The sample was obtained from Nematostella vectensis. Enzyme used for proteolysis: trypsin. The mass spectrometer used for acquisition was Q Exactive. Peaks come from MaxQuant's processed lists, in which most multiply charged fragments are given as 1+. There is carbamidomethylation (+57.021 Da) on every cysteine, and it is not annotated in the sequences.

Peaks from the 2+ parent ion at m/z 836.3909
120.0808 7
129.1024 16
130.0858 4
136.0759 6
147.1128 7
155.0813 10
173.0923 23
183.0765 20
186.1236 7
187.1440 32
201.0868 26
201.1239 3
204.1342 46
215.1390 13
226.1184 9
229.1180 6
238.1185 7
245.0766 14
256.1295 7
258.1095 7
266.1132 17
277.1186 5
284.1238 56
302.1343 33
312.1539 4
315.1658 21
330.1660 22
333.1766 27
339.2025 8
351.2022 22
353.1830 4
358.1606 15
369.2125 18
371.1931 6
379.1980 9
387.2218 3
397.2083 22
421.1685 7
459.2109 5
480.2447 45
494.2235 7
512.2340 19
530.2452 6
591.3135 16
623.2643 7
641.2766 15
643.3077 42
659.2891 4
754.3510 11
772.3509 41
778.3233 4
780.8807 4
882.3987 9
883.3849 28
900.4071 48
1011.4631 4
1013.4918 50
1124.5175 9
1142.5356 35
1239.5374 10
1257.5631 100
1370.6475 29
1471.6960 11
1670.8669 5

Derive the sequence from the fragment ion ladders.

The precursor sits at m/z 836.3909 with charge 2+, so the neutral mass is 1670.767 Da.

y ladder, read from the C-terminal end, beginning with water plus a proton (19.018):
y1 147.1128: +128.0950 = K
y2 204.1342: +57.0214 = G
y3 333.1766: +129.0424 = E
y4 480.2447: +147.0681 = F
y5 643.3077: +163.0630 = Y
y6 772.3509: +129.0432 = E
y7 900.4071: +128.0562 = Q
y8 1013.4918: +113.0847 = L/I
y9 1142.5356: +129.0438 = E
y10 1257.5631: +115.0275 = D
y11 1370.6475: +113.0844 = L/I
y12 1471.6960: +101.0485 = T
Last y -> MH+ (whole peptide): 200.08 = a gap that could be A + E

The b-ion series, read from the N-terminus, with a start of 1.007 (one proton):
b2 201.0868: +200.0795 = a gap that could be A + E
b3 302.1343: +101.0475 = T
b5 530.2452: +228.1109 = a gap that could be D + L/I, or E + V, or M + P
b6 659.2891: +129.0439 = E

Together the steps give [200.0795 Da]TLDELQEYFEGK, with each open stretch written as its mass. Read L as L or I.

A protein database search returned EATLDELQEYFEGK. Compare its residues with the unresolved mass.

EA weighs 200.080, for the gap of 200.0795.
Total: 1670.768 Da calculated, 1670.767 Da from the precursor.

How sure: 99%
Peak labels:
- y1, 147.1128
- y2, 204.1342
- y3, 333.1766
- y4, 480.2447
- y5, 643.3077
- y6, 772.3509
- y7, 900.4071
- y8, 1013.4918
- y9, 1142.5356
- y10, 1257.5631
- y11, 1370.6475
- y12, 1471.6960
- b2, 201.0868
- b3, 302.1343
- b5, 530.2452
- b6, 659.2891
- y1-18, 129.1024
- y1-17, 130.0858
- y2-18, 186.1236
- y3-18, 315.1658
- y7-18, 882.3987
- y7-17, 883.3849
- y9-18, 1124.5175
- b2-18, 183.0765
- b3-18, 284.1238
- b4-18, 397.2083
- b5-18, 512.2340
- b6-18, 641.2766
- b9-18, 1011.4631
- a2, 173.0923
- internal TL-28, 187.1440
- internal LD-28, 201.1239
- internal TL, 215.1390
- internal LD, 229.1180
- internal DE, 245.0766
- internal QE, 258.1095
- internal FE, 277.1186
- internal TLD-18, 312.1539
- internal TLD, 330.1660
- internal ELQ-18, 353.1830
- internal LDE, 358.1606
- internal ELQ, 371.1931
- internal QEY, 421.1685
- internal TLDE, 459.2109
- Imm-F, 120.0808
- Imm-Y, 136.0759